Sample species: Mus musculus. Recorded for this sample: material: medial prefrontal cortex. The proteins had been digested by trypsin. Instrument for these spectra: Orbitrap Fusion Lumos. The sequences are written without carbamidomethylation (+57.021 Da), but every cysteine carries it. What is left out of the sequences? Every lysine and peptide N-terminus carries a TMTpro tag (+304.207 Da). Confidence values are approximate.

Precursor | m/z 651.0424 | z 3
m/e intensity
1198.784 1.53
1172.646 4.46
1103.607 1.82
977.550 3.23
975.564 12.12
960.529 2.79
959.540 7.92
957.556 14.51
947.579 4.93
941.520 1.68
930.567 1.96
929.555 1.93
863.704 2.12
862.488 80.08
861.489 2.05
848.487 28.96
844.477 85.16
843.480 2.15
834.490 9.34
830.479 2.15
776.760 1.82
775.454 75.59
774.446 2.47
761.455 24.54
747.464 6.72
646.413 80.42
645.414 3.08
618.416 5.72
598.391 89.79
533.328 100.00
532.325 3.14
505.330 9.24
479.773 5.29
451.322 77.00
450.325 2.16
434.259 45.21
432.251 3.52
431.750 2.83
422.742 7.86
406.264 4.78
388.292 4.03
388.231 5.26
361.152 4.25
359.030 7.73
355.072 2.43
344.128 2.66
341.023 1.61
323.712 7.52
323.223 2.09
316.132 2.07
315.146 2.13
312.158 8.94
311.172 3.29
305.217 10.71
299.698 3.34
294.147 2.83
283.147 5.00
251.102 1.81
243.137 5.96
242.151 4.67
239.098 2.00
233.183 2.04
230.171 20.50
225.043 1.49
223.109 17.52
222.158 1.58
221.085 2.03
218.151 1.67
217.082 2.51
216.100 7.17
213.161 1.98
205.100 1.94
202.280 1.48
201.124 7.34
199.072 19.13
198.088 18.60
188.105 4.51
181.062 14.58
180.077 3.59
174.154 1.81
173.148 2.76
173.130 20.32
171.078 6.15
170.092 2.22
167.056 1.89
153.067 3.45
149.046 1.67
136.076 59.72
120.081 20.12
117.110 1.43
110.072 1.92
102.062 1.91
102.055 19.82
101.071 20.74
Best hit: EVLESIQSYFK (very strong)
Formula: C78[13C]14H145N15[15N]4O26
Calculated monoisotopic mass: 1950.0959 Da
Precursor mass error: +4.8 ppm
Matched intensity: 84%
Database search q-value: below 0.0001
From protein: Ectonucleoside triphosphate diphosphohydrolase 3 (Entpd3, Q8BFW6)
Location: 155-165
Protein's organism: Mus musculus
Peak identities: 533.328 b2; 598.391 y2; 844.477 b5-18; 646.413 b3; 862.488 b5; 451.322 y1; 775.454 b4; 136.076 imm Y; 434.259 b1; 848.487 y4; 761.455 y3; 101.071 imm Q; 173.130 int SI-28; 120.081 imm F; 102.055 imm E; 199.072 int ES-18; 198.088 int QS-18; 223.109 int SY-28; 957.556 b6-18; 975.564 b6; 305.217 whole tag; 834.490 a5; 505.330 a2; 201.124 int SI; 216.100 int QS; 747.464 a4; 243.137 int LE; 618.416 a3; 479.773 y5-18^2+; 947.579 a6; 406.264 a1; 242.151 int IQ; 188.105 int QS-28; 1172.646 b8-18; 299.698 y2^2+; 217.082 int ES; 830.479 y4-18; 213.161 int VL; 251.102 int SY